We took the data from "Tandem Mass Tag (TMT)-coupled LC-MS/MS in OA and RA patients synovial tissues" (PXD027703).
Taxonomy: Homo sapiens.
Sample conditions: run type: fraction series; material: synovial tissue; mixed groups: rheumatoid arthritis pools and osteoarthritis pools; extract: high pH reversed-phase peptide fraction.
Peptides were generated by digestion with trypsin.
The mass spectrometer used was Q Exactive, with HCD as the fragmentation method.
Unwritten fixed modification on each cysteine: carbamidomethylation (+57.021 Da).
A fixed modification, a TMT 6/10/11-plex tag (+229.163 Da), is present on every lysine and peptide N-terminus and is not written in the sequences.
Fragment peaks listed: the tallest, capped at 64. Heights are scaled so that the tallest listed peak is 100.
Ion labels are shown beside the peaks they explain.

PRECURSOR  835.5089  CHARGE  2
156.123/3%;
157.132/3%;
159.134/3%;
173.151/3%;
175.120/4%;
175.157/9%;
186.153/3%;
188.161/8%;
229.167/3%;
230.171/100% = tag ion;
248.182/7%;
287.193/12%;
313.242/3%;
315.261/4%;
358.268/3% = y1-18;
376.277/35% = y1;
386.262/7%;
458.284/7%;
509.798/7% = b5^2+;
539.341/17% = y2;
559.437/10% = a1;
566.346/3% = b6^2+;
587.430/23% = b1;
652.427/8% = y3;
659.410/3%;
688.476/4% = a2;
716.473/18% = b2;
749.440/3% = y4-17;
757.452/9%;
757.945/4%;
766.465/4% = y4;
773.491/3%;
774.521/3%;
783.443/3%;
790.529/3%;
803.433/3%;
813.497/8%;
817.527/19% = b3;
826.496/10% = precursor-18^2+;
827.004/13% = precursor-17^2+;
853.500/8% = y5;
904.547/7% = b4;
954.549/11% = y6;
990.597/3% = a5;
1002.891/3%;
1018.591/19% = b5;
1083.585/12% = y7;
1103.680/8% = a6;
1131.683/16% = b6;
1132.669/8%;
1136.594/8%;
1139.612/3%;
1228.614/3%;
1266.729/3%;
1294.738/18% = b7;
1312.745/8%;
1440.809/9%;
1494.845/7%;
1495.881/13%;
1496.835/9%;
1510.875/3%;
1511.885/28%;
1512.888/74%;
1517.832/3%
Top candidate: KETSNLYK
Estimated probability: 0.99
Lower-ranked matches: -
PTMs: only the fixed ones
Theoretical neutral mass: 1669.0019 Da
Precursor error: +0.8 ppm
Intensity explained: 56%
Cleavages seen: 7 of 7
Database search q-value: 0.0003